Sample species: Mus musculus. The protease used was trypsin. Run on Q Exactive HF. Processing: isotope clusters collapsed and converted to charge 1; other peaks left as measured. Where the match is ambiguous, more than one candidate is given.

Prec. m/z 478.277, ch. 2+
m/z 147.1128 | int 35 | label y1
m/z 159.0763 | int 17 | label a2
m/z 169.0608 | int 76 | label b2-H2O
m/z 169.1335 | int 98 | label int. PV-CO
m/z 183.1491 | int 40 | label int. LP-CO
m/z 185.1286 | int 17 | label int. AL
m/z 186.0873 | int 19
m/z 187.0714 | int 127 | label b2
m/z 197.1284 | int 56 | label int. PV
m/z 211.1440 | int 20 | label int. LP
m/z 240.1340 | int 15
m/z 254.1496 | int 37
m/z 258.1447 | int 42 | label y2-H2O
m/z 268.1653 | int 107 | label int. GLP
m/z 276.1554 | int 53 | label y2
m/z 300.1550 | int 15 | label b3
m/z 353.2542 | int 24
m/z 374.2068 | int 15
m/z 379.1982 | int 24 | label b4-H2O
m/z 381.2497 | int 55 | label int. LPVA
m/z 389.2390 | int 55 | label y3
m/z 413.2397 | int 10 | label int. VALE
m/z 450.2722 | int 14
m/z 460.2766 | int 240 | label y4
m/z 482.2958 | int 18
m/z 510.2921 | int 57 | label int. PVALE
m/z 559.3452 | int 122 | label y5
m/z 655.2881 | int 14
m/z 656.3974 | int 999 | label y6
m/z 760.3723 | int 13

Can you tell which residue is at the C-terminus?
It is lysine (K).

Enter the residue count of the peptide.
Length: 9 residues.

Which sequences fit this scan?
EGLPVALEK (very strong)

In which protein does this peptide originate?
RNA transcription, translation and transport factor protein (RTRAF, Q9CQE8), residues 177 to 185.

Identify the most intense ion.
m/z 656.3974 represents y6, namely the last 6 residues (PVALEK), charge 1+.